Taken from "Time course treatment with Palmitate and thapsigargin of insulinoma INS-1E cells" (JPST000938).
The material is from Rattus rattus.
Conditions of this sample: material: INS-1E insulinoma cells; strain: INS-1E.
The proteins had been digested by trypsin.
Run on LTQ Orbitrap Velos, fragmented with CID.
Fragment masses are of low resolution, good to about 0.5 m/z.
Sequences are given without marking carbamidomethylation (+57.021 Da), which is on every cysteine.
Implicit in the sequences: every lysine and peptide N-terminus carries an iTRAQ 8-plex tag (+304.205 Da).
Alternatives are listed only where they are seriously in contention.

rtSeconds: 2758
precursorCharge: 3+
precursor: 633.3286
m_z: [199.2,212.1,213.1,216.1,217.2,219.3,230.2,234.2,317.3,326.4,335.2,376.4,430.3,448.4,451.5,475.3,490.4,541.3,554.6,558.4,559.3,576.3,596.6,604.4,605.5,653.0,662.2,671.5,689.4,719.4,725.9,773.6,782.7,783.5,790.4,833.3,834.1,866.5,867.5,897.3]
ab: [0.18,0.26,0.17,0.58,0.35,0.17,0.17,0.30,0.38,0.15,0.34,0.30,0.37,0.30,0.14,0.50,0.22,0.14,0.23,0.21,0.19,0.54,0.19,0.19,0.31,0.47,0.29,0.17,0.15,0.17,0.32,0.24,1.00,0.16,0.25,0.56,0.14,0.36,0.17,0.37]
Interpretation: AVEDM(ox)LETLQITQS
Est. probability: 99%
Elemental formula: C73[13C]7H136N19[15N]O30S
Calculated monoisotopic mass: 1896.9657 Da
Protein: ER membrane protein complex subunit 2 (Emc2, B0BNG0)
Stretches of unproven order: none
Marked peaks: 234.2 -> y2, 335.2 -> y3, 448.4 -> y4, 576.3 -> y5, 689.4 -> y6, 790.4 -> y7, 376.4 -> b1, 475.3 -> b2, 604.4 -> b3, 719.4 -> b4, 866.5 -> b5, 490.4 -> b6^2, 605.5 -> b8^2, 662.2 -> b9^2, 725.9 -> b10^2, 782.7 -> b11^2, 833.3 -> b12^2, 897.3 -> b13^2, 558.4 -> y5-H2O, 671.5 -> y6-H2O, 596.6 -> b8-H2O^2, 653.0 -> b9-H2O^2, 773.6 -> b11-H2O^2, 867.5 -> b5 13C